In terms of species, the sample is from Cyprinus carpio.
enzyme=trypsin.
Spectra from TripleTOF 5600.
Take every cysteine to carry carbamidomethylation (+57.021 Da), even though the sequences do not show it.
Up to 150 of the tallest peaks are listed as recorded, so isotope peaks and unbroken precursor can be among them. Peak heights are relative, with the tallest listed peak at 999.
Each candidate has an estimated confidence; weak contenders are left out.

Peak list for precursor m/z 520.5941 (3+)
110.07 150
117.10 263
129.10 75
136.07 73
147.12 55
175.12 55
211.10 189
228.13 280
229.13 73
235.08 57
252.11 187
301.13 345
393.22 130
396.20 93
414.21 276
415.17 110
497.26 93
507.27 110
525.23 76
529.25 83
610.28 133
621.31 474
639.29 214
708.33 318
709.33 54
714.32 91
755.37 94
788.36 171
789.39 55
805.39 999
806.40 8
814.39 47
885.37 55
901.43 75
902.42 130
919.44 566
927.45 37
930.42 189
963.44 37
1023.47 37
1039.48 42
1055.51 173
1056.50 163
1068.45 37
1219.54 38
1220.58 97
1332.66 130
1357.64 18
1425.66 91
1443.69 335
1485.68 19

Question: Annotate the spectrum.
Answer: y1 at 175.12; y3 at 393.22; y4 at 507.27; y5 at 621.31; y6 at 708.33; y7 at 805.39; y8 at 919.44; y10 at 1219.54; y10 2+ at 610.28; y11 at 1332.66; b2 at 228.13; b6 at 755.37; y7-NH3 at 788.36; y8-H2O at 901.43; y8-NH3 at 902.42; y9-NH3 at 1039.48; y12-NH3 at 1443.69; b2-NH3 at 211.10; b11-H2O at 1220.58; int(HN) at 252.11; int(YH) at 301.13; int(YHN) at 415.17; imm. H at 110.07; imm. Y at 136.07; y6 isotope at 709.33; y7 isotope at 806.40

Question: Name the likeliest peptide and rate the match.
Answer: VQIYHNPSNNAFR
Confidence in the match: high

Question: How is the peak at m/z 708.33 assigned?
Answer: That peak, m/z 708.33, is y6: the last 6 residues (SNNAFR), charge 1+.

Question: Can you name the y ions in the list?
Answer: y1, y3, y4, y5, y6, y7, y8, y10 and y11.

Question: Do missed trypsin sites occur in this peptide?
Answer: None.